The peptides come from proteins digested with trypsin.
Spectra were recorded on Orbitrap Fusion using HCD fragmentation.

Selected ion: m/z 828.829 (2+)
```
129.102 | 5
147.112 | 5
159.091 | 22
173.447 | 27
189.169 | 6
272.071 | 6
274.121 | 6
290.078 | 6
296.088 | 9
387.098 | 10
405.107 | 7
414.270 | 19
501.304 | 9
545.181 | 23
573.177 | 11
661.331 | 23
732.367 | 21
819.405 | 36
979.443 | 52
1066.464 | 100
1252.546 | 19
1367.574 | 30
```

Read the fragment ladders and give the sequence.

Precursor m/z 828.829 at 2+ works out to 1655.643 Da neutral mass.

From the C-terminus, the y series, with water plus one proton (19.018) as its origin:
y1 147.112: +128.094 = K
y? 414.270: +267.158 = a gap, left open
y? 501.304: +87.034 = S
y? 661.331: +160.027 = C(+57.02)
y? 732.367: +71.036 = A
y? 819.405: +87.038 = S
y? 979.443: +160.038 = C(+57.02)
y? 1066.464: +87.021 = S
y? 1252.546: +186.082 = W
y? 1367.574: +115.028 = D
Spacing between the final y ion and MH+: 289.08 = a gap (could be C(+57.02) + E, in either order)

The b series is read from the N-terminus and starts from a proton (1.007):
b2 290.078: +289.071 = a gap (could be C(+57.02) + E, in either order)
b3 405.107: +115.029 = D

Sequence with mass gaps: (289.071 Da)DWSC[Carbamidomethyl]SAC[Carbamidomethyl]S(267.158 Da)K.

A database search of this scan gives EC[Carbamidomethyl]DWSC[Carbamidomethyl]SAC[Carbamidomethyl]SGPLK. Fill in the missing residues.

289.071: EC[Carbamidomethyl], 289.073 by calculation
267.158: GPL, 267.158 by calculation
Calculated mass 1655.638 Da; observed 1655.643 Da.

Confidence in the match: 0.99
Marked peaks:
y1 +K: 147.112
y4 +GPL: 414.270
y5 +S: 501.304
y6 +C[Carbamidomethyl]: 661.331
y7 +A: 732.367
y8 +S: 819.405
y9 +C[Carbamidomethyl]: 979.443
y10 +S: 1066.464
y11 +W: 1252.546
y12 +D: 1367.574
b2 +EC[Carbamidomethyl]: 290.078
b3 +D: 405.107
y1-H2O: 129.102
b2-H2O: 272.071
b3-H2O: 387.098
b4-H2O: 573.177
immonium W: 159.091